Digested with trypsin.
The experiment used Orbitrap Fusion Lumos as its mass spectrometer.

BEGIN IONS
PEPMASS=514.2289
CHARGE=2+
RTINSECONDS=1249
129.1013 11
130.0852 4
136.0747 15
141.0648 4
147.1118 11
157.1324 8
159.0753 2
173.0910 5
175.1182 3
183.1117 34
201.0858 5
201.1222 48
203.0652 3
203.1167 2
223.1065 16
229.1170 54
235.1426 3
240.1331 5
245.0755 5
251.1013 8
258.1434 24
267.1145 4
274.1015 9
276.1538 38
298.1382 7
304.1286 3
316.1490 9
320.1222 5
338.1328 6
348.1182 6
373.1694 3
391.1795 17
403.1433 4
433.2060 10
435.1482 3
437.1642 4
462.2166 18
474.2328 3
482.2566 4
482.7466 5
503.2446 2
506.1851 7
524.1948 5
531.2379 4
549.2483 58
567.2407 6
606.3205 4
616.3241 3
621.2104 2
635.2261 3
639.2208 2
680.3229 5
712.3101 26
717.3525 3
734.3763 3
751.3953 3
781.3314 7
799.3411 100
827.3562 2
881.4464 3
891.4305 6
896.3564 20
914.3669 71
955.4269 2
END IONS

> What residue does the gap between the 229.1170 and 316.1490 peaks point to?
Peak-to-peak difference 87.0320; matches serine (S), residue mass 87.0320.

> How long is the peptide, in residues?
Its length is 9 residues.

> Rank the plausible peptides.
* LDSYSADEK 99%

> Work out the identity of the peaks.
129.1013	y1-H2O
130.0852	y1-NH3
136.0747	imm. Y
141.0648	internal SA-H2O
147.1118	y1
159.0753	internal SA
201.1222	a2
203.0652	internal DS
223.1065	internal SY-CO
229.1170	b2
245.0755	internal DE
251.1013	internal SY
258.1434	y2-H2O
274.1015	internal SAD
276.1538	y2
298.1382	b3-H2O
316.1490	b3
320.1222	internal SYS-H2O
338.1328	internal SYS
373.1694	y3-H2O
391.1795	y3
403.1433	internal SADE
437.1642	internal YSAD
462.2166	y4
531.2379	y5-H2O
549.2483	y5
712.3101	y6
781.3314	y7-H2O
799.3411	y7
896.3564	y8-H2O
914.3669	y8

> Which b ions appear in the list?
b2 and b3.

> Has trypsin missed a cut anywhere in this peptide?
No missed sites.